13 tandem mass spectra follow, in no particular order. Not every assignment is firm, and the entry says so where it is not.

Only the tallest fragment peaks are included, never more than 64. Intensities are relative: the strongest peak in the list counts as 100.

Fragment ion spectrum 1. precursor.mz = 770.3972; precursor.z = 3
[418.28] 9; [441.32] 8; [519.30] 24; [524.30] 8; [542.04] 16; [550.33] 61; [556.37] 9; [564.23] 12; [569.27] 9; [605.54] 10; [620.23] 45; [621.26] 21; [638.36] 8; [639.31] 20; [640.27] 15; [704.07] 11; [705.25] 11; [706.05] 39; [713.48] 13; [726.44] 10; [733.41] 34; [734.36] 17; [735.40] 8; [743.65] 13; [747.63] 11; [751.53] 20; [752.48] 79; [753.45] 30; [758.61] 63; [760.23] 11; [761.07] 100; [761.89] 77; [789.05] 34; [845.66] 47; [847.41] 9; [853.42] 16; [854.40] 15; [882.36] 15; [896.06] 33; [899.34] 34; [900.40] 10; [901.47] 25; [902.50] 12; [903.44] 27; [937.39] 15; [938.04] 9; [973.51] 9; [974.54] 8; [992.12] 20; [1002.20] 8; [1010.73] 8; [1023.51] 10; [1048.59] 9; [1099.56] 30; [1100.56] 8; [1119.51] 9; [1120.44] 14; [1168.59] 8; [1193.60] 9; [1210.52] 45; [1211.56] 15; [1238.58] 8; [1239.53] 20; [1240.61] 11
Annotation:
y3 418.28
y4 519.30
y10++ 550.33
b10++ 556.37
b5 569.27
y5 620.23
y5 13C 621.26
b6-NH3 639.31
b13++ 704.07
y13++ 706.05
y6 733.41
y6 13C 734.36
b15++ 789.05
b16++ 845.66
b8-NH3 882.36
b17++ 896.06
b8 899.34
b8 13C 900.40
y8 903.44
b18-H2O++ 937.39
y18++ 992.12
y10 1099.56
y10 13C 1100.56
b11 1210.52
b11 13C 1211.56
Shortlist:
1. NIVNQSNEPDVPVGLLTTENR	99%

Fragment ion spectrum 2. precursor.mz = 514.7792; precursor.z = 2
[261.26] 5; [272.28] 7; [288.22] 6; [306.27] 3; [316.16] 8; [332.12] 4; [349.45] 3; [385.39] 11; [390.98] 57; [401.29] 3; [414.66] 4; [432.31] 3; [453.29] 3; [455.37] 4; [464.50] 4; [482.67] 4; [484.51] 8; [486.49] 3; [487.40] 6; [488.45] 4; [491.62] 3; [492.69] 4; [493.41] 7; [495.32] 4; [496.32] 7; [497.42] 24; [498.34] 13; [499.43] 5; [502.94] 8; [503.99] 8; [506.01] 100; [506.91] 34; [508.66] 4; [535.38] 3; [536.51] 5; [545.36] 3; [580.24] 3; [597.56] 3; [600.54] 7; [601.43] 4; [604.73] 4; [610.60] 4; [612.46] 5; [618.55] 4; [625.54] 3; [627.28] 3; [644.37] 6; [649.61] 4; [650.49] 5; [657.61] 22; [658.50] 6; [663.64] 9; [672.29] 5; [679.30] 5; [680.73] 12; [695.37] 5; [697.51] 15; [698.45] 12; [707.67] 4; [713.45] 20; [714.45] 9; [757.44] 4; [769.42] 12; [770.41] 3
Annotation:
y2 272.28
a2 288.22
b2 316.16
y3 385.39
y4 498.34
y4 13C 499.43
precursor-H2O++ 506.01
y5 612.46
b5-NH3 627.28
b5 644.37
y6 713.45
y6 13C 714.45
b6 757.44
Shortlist:
1. WETNILPR	95%

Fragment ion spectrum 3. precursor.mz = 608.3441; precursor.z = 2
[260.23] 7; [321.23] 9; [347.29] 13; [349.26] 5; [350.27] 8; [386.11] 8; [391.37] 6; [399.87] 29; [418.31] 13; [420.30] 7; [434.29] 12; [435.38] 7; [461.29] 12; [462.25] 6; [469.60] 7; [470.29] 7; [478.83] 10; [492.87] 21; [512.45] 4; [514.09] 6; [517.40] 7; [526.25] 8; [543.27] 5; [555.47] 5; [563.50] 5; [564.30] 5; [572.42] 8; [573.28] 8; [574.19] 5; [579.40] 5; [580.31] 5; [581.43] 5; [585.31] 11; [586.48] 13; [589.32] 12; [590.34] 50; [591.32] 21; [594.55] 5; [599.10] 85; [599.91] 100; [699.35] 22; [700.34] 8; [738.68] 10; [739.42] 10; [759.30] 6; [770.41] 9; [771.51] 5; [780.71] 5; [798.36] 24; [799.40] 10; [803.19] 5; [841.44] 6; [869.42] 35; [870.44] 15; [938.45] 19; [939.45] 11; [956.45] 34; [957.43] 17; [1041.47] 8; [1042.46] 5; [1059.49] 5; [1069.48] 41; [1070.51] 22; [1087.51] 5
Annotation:
y2 260.23
y3 347.29
b3 386.11
b7++ 399.87
y4 418.31
b9++ 478.83
y5 517.40
b5 585.31
precursor-H2O++ 599.10
b6 699.35
b6 13C 700.34
a7 770.41
b7 798.36
b7 13C 799.40
a8 841.44
b8 869.42
b8 13C 870.44
b9-H2O 938.45
b9 956.45
b9 13C 957.43
y10 1059.49
b10 1069.48
b10 13C 1070.51
Shortlist:
1. RTQQANVASLK	99%

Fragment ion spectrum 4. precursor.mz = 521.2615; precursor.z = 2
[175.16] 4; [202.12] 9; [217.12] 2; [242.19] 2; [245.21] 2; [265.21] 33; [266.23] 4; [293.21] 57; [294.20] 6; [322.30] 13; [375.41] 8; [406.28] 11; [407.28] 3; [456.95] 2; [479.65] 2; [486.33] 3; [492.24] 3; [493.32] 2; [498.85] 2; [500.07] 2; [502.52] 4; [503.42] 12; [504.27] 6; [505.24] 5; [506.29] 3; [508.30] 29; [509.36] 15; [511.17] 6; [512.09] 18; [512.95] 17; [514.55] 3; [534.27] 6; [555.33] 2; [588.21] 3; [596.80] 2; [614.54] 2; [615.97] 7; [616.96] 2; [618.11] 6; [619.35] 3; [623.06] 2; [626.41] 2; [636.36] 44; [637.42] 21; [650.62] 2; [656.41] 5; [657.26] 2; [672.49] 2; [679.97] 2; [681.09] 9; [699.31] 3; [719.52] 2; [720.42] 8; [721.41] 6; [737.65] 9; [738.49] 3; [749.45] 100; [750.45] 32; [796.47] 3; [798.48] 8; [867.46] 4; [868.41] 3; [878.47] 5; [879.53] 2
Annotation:
y1 175.16
a2 265.21
b2 293.21
y2 322.30
b3 406.28
b3 13C 407.28
y3 508.30
precursor-H2O++ 512.09
b4 534.27
y4 636.36
y4 13C 637.42
b5 720.42
y5 749.45
y5 13C 750.45
b6 867.46
b6 13C 868.41
y6 878.47
y6 13C 879.53
Shortlist:
1. YEIQWFR	99%

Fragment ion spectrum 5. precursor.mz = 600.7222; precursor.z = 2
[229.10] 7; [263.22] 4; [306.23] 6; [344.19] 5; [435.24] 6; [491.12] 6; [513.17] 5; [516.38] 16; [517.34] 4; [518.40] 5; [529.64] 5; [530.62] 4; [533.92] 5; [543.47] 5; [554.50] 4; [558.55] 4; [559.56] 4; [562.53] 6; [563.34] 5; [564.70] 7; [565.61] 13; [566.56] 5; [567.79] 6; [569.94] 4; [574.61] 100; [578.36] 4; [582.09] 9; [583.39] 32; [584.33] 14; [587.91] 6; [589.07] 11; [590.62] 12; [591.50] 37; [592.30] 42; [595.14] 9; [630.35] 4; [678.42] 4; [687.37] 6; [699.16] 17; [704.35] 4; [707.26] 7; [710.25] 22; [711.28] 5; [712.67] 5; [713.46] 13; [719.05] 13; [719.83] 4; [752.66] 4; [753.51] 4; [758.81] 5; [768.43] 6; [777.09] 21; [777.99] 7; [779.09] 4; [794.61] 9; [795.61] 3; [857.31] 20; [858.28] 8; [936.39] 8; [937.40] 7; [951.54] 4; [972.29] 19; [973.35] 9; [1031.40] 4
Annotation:
b2 229.10
y2 306.23
b3 344.19
y3 435.24
b4 491.12
precursor-H2O++ 591.50
y4 595.14
y5 710.25
y5 13C 711.28
y6 857.31
y6 13C 858.28
y7 972.29
y7 13C 973.35
Shortlist:
1. NNDFDC[+57.0215]EMR	99%

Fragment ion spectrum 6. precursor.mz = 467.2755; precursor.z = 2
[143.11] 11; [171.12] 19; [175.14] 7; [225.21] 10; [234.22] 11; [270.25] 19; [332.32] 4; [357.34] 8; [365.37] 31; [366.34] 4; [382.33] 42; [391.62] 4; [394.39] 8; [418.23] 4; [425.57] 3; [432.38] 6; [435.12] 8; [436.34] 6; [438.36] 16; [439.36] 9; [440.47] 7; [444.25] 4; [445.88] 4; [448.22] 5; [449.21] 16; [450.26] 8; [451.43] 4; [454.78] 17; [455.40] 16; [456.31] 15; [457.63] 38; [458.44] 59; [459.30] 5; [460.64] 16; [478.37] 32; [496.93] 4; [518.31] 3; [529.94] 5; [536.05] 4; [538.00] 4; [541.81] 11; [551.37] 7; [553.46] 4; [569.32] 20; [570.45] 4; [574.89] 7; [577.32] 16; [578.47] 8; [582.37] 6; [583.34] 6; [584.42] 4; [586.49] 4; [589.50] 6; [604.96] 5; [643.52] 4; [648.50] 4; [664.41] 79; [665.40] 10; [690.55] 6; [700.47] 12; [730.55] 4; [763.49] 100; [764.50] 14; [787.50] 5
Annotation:
a2 143.11
b2 171.12
y2 234.22
b3 270.25
b4 357.34
y3 365.37
y3 13C 366.34
y7++ 382.33
b5-H2O 438.36
precursor-H2O++ 458.44
y4 478.37
b6-H2O 551.37
b6 569.32
b6 13C 570.45
y5 577.32
y5 13C 578.47
y6 664.41
y6 13C 665.40
b7 700.47
y7 763.49
y7 13C 764.50
b8 787.50
Shortlist:
1. GIVSVLMSK	99%

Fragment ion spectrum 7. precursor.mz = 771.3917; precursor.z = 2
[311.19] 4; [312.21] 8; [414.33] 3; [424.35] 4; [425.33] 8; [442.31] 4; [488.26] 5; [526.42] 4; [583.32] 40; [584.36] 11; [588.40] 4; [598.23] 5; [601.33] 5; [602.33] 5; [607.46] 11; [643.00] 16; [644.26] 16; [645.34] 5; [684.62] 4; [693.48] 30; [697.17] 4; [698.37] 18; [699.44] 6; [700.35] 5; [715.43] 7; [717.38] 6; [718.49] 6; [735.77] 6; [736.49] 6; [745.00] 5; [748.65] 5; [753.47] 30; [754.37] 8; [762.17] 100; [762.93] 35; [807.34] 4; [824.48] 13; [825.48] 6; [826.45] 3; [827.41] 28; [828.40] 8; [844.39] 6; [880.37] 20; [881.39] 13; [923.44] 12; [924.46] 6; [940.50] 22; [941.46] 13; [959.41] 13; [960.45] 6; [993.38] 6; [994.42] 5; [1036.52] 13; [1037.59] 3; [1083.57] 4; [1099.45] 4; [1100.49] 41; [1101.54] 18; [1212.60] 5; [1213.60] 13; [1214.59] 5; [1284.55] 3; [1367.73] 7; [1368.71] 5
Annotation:
b4-H2O 311.19
y2 312.21
b5-H2O 424.35
y3 425.33
b5 442.31
y4 526.42
y5 583.32
b6 602.33
y10++ 607.46
y11++ 643.00
y12++ 693.48
y6 698.37
y6 13C 699.44
b7 715.43
precursor-H2O++ 762.17
y7 827.41
y7 13C 828.40
b8 844.39
y8-NH3 923.44
y8-NH3 13C 924.46
y8 940.50
b9 959.41
b9 13C 960.45
y9-NH3 1083.57
b11-H2O 1099.45
y9 1100.49
y9 13C 1101.54
b12-H2O 1212.60
y10 1213.60
y10 13C 1214.59
y11 1284.55
Shortlist:
1. GVTALC[+57.0215]LEDGTIHR	99%

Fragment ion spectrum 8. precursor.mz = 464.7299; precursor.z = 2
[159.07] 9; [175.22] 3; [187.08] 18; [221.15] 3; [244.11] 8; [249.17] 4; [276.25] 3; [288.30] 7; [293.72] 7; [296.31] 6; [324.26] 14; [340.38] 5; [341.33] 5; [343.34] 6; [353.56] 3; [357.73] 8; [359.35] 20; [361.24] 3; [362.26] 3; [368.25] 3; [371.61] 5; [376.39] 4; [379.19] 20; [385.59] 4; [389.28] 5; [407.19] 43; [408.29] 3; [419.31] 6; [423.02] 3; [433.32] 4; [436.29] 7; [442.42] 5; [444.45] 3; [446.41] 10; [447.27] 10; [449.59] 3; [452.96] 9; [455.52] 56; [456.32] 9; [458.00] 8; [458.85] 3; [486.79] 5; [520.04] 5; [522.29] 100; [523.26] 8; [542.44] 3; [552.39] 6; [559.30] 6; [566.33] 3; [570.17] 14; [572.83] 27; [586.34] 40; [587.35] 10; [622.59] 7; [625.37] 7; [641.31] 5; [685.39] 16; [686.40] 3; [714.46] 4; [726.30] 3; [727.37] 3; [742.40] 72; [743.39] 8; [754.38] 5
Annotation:
a2 159.07
y1 175.22
b2 187.08
b3 244.11
y2 288.30
y3 359.35
a4 379.19
b4 407.19
b4 13C 408.29
precursor-H2O++ 455.52
y4 522.29
y4 13C 523.26
b5 570.17
b6 641.31
y5 685.39
y5 13C 686.40
y6 742.40
y6 13C 743.39
b7 754.38
Shortlist:
1. DAGYYALR	99%

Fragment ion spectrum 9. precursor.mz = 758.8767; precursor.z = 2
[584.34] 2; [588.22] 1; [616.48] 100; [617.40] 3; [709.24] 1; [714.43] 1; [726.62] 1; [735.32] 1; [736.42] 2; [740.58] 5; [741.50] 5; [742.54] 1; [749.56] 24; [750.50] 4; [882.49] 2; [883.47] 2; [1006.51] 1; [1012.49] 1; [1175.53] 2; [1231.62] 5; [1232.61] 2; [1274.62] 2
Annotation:
y11++ 616.48
precursor-H2O++ 749.56
y11 1231.62
y11 13C 1232.61
Shortlist:
1. WVPQM[+15.9949]ADNAEVLK	60%
2. none of these	40%

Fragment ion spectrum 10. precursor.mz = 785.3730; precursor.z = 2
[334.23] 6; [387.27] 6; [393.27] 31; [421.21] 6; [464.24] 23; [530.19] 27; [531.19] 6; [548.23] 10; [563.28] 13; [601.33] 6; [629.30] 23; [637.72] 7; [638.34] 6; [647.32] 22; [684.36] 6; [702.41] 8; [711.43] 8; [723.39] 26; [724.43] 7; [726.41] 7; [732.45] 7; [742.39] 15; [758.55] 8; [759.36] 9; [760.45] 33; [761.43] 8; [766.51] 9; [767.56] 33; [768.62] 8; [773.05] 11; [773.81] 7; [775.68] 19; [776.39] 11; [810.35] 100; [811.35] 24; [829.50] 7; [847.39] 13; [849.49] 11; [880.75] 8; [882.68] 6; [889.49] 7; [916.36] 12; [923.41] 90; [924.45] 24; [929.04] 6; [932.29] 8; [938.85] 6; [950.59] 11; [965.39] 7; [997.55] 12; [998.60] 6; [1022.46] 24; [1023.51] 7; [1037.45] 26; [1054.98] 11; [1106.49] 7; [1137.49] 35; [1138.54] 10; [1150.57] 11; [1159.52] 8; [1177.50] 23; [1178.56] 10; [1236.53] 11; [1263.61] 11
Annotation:
b3 334.23
y3 393.27
y4 464.24
b5-H2O 530.19
b5 548.23
y5 563.28
b6-H2O 629.30
b6 647.32
y6 723.39
y6 13C 724.43
a7 732.45
b7-H2O 742.39
b7 760.45
b7 13C 761.43
precursor-H2O++ 776.39
y7 810.35
y7 13C 811.35
b8-H2O 829.50
b8 847.39
y8 923.41
y8 13C 924.45
y9 1022.46
y9 13C 1023.51
b10 1106.49
y10 1137.49
y10 13C 1138.54
b11-H2O 1159.52
b11 1177.50
b11 13C 1178.56
y11 1236.53
Shortlist:
1. EGFVDVISC[+57.0215]VASMR	99%

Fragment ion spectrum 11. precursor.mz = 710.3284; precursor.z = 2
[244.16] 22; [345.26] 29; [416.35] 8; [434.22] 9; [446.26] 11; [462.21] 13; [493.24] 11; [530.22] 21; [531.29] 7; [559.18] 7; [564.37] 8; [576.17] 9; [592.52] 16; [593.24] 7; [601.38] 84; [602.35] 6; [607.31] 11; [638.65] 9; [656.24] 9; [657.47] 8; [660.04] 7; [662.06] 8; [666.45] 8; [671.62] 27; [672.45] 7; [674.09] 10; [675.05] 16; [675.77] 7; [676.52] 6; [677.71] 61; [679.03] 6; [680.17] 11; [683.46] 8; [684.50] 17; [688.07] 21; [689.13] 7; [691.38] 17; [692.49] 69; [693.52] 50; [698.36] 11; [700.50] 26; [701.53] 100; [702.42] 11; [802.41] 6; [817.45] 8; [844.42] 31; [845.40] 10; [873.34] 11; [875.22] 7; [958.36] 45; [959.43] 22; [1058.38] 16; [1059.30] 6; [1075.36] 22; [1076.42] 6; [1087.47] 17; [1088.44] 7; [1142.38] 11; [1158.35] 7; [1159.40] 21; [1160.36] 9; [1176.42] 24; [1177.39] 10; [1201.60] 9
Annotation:
y2 244.16
y3 345.26
y4 416.35
a4 434.22
b4 462.21
y5 530.22
y5 13C 531.29
b5-NH3 559.18
b5 576.17
y6 601.38
y6 13C 602.35
y12++ 675.05
y7-NH3 698.36
precursor-H2O++ 701.53
b7-NH3 802.41
y8 844.42
y8 13C 845.40
b8-NH3 873.34
y9 958.36
y9 13C 959.43
b10-NH3 1058.38
b10-NH3 13C 1059.30
b10 1075.36
b10 13C 1076.42
y10 1087.47
y10 13C 1088.44
b11-H2O 1158.35
b11-NH3 1159.40
b11-NH3 13C 1160.36
b11 1176.42
b11 13C 1177.39
y11 1201.60
Shortlist:
1. AFNENENANATPK	99%

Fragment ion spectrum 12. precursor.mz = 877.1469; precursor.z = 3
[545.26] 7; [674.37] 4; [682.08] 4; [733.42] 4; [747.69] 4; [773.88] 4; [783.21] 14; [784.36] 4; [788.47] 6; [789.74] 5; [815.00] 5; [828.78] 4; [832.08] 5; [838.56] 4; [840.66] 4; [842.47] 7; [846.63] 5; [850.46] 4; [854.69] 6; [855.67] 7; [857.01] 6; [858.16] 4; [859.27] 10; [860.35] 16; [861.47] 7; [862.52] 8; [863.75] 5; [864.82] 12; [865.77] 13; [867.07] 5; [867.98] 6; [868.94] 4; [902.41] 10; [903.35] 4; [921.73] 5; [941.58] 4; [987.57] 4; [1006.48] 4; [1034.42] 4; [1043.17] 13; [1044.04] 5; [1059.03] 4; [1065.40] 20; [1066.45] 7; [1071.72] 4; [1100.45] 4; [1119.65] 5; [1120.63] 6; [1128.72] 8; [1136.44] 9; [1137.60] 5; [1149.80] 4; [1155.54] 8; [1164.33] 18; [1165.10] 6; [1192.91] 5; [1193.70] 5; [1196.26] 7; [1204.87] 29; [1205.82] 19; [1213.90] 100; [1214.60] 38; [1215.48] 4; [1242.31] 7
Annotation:
y6 545.26
b15++ 783.21
y8 788.47
b8 838.56
b16++ 864.82
y9 902.41
y9 13C 903.35
b19++ 1043.17
y10 1065.40
y10 13C 1066.45
y11 1136.44
y11 13C 1137.60
b22++ 1164.33
b23-H2O++ 1204.87
b23++ 1213.90
Shortlist:
1. KVPLSTVLATEILQAYNNEGNAVGK	99%

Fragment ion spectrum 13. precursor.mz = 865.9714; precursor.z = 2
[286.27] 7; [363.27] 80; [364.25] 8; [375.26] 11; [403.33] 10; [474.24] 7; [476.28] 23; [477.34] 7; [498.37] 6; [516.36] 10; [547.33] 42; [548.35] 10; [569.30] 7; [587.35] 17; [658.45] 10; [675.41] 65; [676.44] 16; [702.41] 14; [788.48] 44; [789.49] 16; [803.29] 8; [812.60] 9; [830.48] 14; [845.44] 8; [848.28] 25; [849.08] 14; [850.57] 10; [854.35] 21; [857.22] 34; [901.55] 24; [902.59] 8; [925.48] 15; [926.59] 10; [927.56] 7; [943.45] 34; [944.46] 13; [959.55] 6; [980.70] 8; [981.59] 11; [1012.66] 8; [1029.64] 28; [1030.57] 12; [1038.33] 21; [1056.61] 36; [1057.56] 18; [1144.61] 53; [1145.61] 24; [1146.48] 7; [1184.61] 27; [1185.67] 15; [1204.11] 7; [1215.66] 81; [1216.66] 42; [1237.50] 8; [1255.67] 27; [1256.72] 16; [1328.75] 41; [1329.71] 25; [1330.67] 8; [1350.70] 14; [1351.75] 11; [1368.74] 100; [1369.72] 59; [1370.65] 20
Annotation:
b3-H2O 286.27
y3 363.27
y3 13C 364.25
a4 375.26
b4 403.33
y4 476.28
y4 13C 477.34
b5-H2O 498.37
b5 516.36
y5 547.33
y5 13C 548.35
b6-H2O 569.30
b6 587.35
y6-NH3 658.45
y6 675.41
y6 13C 676.44
b7 702.41
y7 788.48
y7 13C 789.49
b8 830.48
precursor-H2O++ 857.22
y8 901.55
y8 13C 902.59
b9-H2O 925.48
b9-H2O 13C 926.59
b9 943.45
b9 13C 944.46
y9-NH3 1012.66
y9 1029.64
y9 13C 1030.57
b10 1056.61
b10 13C 1057.56
y10 1144.61
y10 13C 1145.61
b11 1184.61
b11 13C 1185.67
y11 1215.66
y11 13C 1216.66
b12 1255.67
b12 13C 1256.72
y12 1328.75
y12 13C 1329.71
b13-H2O 1350.70
b13 1368.74
b13 13C 1369.72
Shortlist:
1. MTAVIADQLIQAISEK	99%

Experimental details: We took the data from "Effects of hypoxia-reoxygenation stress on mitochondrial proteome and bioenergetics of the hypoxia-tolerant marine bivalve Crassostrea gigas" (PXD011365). Taxonomy: Magallana gigas. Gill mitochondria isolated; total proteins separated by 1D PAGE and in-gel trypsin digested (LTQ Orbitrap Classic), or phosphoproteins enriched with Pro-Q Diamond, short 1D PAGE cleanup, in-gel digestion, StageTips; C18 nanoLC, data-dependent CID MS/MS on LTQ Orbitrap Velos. Digestion was done with trypsin. Low-resolution MS/MS; allow 0.5 m/z on fragment masses.